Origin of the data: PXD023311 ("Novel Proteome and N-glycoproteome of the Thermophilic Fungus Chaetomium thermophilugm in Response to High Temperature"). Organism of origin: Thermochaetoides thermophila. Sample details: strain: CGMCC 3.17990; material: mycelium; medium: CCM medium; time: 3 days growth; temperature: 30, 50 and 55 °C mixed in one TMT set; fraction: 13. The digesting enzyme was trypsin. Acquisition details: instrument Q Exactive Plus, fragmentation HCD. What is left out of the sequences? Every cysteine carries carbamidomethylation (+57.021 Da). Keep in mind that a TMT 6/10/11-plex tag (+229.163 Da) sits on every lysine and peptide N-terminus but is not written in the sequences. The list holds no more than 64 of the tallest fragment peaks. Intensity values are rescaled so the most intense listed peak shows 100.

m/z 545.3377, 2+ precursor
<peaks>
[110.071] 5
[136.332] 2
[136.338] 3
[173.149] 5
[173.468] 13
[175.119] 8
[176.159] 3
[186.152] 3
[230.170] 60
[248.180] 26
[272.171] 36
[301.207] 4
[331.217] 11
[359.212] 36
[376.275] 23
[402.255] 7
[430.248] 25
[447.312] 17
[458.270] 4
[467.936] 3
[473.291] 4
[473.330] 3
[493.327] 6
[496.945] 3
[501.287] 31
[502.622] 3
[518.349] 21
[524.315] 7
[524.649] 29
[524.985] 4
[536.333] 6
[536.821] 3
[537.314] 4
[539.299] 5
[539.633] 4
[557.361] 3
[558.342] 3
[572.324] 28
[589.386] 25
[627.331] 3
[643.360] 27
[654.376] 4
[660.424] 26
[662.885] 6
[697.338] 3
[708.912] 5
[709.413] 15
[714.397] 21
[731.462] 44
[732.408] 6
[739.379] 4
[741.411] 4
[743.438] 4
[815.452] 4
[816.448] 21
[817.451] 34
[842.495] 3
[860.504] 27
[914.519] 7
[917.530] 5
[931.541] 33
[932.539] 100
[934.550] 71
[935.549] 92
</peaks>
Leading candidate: EAAAAAK [very strong]
Mods: only the fixed ones
Chemical formula: C42[13C]8H86N10[15N]2O14
Mass error: +1.2 ppm
Explained intensity: 39%
Bond coverage: 6 of 6
Measured neutral mass: 1088.661 Da
Residues whose order the peaks leave open: none
Annotated peaks: 230.17: whole tag | 731.46: y(6) | 359.21: b(1) | 501.29: b(3) | 572.32: b(4) | 643.36: b(5) | 660.42: y(5) | 430.25: b(2) | 589.39: y(4) | 376.28: y(1) | 518.35: y(3) | 714.40: b(6) | 447.31: y(2) | 331.22: a(1) | 402.26: a(2) | 536.33: p-H2O^2 | 473.29: a(3) | 536.82: p-NH3^2